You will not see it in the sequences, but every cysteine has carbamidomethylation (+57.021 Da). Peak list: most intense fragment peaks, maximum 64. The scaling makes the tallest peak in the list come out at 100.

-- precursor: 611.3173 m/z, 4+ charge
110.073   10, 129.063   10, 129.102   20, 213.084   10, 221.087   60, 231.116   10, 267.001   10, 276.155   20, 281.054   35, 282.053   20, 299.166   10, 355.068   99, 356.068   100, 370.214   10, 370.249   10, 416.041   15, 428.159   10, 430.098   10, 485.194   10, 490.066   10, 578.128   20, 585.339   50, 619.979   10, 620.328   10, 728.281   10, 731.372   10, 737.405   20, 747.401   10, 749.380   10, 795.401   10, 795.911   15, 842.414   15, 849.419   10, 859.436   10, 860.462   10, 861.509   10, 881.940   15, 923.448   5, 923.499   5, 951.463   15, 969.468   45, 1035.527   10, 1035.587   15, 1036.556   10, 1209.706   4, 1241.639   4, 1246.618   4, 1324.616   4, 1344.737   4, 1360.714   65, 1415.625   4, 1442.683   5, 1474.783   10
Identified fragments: 276.155 = y2; 747.401 = y6; 1360.714 = y12; 737.405 = y13^2; 619.979 = y17^3; 370.249 = b3; 585.339 = b6; 969.468 = b10; 129.102 = y1-H2O; 951.463 = b10-H2O
Best candidate: KIQTGGPDGDLGSNEILLSRDEK, probability 0.90
Elemental formula: C102H172N30O39; Theoretical neutral mass: 2441.2398 Da; Precursor error: +0.1 ppm; Explained intensity: 28%; Backbone bonds with an ion: 6 of 22; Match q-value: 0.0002; Order not shown by the fragments: K1-Q3, T4-G6, P7-D10, G12-L17, L18-D21, E22-K23

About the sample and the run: Experimental condition: organism: Schwanniomyces etchellsii; strain: CECT 11406; material: yeast cells. Enzyme: trypsin. Instrument | TripleTOF 6600+.